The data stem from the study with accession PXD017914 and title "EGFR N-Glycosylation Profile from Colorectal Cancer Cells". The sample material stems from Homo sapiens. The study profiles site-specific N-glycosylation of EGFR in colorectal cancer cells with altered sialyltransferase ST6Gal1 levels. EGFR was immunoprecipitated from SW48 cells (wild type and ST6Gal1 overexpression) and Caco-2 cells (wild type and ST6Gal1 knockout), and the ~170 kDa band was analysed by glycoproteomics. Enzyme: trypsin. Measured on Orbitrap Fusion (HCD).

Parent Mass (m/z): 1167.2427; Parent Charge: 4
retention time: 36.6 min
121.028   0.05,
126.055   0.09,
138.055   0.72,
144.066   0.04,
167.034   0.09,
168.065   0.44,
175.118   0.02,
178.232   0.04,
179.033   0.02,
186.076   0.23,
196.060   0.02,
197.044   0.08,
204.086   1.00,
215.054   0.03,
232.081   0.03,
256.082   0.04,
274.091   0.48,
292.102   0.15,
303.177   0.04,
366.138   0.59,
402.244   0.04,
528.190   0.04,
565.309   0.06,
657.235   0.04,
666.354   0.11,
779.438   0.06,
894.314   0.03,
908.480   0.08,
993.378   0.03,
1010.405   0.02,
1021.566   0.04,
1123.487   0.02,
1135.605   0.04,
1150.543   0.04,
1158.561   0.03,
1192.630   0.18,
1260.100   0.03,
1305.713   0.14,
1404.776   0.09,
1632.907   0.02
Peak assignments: none
ID: not identified